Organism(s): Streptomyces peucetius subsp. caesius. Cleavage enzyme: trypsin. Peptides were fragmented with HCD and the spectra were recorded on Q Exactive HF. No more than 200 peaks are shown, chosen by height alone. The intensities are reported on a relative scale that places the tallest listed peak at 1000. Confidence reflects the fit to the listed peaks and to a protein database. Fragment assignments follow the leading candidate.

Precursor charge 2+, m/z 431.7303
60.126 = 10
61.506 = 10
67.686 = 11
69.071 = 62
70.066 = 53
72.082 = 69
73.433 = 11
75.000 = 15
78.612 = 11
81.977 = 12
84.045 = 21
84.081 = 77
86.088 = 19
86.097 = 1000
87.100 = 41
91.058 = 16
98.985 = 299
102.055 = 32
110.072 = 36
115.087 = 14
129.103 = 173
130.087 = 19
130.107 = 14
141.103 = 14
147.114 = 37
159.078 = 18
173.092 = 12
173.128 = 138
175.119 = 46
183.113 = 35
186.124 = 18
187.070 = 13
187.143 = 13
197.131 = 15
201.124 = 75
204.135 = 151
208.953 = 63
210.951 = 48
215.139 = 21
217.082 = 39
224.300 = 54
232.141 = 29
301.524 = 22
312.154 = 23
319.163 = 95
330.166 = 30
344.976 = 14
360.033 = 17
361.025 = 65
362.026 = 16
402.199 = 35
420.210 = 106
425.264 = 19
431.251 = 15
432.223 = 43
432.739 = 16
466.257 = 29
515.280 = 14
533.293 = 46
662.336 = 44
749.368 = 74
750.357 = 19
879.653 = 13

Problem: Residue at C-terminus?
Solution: Lysine, written K.

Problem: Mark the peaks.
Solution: 147.114 is y1 +K, 204.135 is y2 +G, 319.163 is y3 +N[Deamidated], 420.210 is y4 +T, 533.293 is y5 +L, 662.336 is y6 +E, 749.368 is y7 +S, 201.124 is b2 +IS, 330.166 is b3 +E, 129.103 is y1-H2O, 130.087 is y1-NH3, 186.124 is y2-H2O, 402.199 is y4-H2O, 515.280 is y5-H2O, 183.113 is b2-H2O, 312.154 is b3-H2O, 173.128 is a2, 187.143 is internal LT-CO, 197.131 is internal LT-H2O, 215.139 is internal LT, 217.082 is internal SE, 84.045 is E-H2O immonium, 84.081 is K-NH3 immonium, 86.097 is L/I immonium, 102.055 is E immonium, 87.100 is L/I immonium iso1, 130.107 is y1-H2O iso1

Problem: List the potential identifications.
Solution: ISELTN[Deamidated]GK
Posterior probability: 99%